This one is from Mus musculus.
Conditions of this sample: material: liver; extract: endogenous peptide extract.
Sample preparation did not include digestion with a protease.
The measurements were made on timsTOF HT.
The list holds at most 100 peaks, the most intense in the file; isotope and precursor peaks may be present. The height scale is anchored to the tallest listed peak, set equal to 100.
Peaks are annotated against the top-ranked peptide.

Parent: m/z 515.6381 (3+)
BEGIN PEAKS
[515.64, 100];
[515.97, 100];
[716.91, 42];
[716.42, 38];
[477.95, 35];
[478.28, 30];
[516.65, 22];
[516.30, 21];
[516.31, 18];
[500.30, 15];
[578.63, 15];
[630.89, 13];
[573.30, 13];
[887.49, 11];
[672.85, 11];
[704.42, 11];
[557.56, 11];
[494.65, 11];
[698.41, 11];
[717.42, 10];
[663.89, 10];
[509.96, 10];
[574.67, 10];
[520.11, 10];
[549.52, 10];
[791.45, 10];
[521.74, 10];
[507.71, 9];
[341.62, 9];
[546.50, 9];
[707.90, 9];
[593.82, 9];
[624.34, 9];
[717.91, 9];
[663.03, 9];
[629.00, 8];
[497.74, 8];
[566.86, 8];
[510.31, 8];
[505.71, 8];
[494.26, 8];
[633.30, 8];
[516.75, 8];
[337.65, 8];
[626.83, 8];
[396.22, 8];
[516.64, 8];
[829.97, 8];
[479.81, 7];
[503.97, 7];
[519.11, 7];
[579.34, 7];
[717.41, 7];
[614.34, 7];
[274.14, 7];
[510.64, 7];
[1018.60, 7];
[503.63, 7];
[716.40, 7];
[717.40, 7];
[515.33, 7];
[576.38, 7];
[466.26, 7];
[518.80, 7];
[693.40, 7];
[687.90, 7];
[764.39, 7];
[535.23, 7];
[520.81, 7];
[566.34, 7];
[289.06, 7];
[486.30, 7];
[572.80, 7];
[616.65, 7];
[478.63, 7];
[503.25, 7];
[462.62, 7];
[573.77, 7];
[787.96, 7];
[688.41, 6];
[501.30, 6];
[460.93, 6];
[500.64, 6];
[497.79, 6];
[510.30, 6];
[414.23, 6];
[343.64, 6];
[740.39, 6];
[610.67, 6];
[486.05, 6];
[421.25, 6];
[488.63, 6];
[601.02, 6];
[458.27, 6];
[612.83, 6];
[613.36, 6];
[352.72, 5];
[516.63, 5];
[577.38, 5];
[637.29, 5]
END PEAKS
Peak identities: 515.64 (precursor³⁺) | 515.97 (precursor³⁺ isotope) | 716.91 (y13²⁺ isotope) | 716.42 (y13²⁺) | 516.65 (precursor³⁺ 3rd isotope) | 516.31 (precursor³⁺ 2nd isotope) | 704.42 (y6) | 698.41 (b13-H2O²⁺) | 663.89 (b12²⁺) | 509.96 (precursor-NH3³⁺) | 791.45 (y7) | 707.90 (y13-NH3²⁺) | 624.34 (b6-NH3) | 396.22 (b4-H2O) | 1018.60 (y9) | 576.38 (y5) | 687.90 (y12²⁺) | 566.34 (y10²⁺) | 510.30 (precursor-NH3³⁺ isotope) | 414.23 (b4) | 421.25 (b8²⁺) | 613.36 (b11²⁺) | 352.72 (y6²⁺) | 577.38 (y5 isotope)
Interpretation: LGDKINLSQKKTSL 99%
PTMs: none | Molecular formula: C67H121N19O22 | Theoretical neutral mass: 1543.8934 Da | Share of listed intensity explained: 41% | Bond coverage: 9 of 13 | Protein's organism: Mus musculus | Neutral mass: 1543.892 Da | Order not shown by the fragments: D3-K4, N6-L7, S13-L14